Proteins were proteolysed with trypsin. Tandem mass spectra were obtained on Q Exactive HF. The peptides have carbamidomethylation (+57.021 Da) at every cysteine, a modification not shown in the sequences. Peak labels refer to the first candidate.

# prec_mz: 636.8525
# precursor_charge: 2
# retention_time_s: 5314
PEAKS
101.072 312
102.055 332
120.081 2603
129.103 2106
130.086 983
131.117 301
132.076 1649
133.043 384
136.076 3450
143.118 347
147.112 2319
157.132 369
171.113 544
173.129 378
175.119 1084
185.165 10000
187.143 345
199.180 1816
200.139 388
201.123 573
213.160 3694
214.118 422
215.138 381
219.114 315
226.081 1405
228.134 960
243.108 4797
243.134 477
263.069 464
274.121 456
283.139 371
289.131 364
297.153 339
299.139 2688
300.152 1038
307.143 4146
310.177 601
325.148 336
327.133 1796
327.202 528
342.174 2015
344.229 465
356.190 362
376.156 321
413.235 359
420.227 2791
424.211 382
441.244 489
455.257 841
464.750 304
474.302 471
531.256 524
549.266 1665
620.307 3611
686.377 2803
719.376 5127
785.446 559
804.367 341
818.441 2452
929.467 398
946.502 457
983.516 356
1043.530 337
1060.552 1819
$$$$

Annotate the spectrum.
147.112,y1 +K
307.143,y2 +C
420.227,y3 +L
549.266,y4 +E
620.307,y5 +A
719.376,y6 +V
818.441,y7 +V
946.502,y8 +Q
1060.552,y9 +N
213.160,b2 +VI
327.202,b3 +N
455.257,b4 +Q
129.103,y1-H2O
130.086,y1-NH3
289.131,y2-H2O
531.256,y4-H2O
929.467,y8-NH3
464.750,y8-H2O 2+
1043.530,y9-NH3
310.177,b3-NH3
185.165,a2
143.118,int VA-CO
171.113,int VA
200.139,int IN-CO
215.138,int EL-CO
228.134,int IN
243.108,int NQ
243.134,int EL
274.121,int LC
300.152,int VAE
356.190,int INQ
441.244,int NQVV
101.072,immonium Q
102.055,immonium E
133.043,immonium C(cam)

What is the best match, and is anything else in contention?
VINQVVAELCK, 0.99